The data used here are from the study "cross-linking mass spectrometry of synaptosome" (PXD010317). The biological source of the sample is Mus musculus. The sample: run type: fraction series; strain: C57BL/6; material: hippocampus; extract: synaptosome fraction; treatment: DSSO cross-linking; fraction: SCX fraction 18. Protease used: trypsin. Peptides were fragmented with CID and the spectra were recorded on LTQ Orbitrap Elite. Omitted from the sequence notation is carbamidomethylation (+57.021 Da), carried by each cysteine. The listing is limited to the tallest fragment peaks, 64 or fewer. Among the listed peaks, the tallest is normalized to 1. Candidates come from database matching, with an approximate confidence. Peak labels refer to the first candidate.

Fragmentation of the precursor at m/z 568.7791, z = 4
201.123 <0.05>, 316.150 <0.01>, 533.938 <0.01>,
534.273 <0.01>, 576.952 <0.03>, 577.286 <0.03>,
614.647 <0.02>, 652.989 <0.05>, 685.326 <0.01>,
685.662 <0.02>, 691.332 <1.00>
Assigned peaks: {"y16^3+": 691.332, "y15^3+": 652.989, "b2": 201.123, "y13^3+ isotope": 577.286, "y13^3+": 576.952, "y14^3+": 614.647, "y12^3+ isotope": 534.273, "y12^3+": 533.938, "b3": 316.150}
Best match: SIDDLEDQLYHQLEQNRR
P(correct): 90%
Mods: none; Formula: C95H150N30O35; Bond coverage: 5 of 17; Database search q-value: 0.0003; From protein: Tropomyosin 1, alpha (Tpm1, E9Q452); Location: 252-269; Observed mass: 2271.087 Da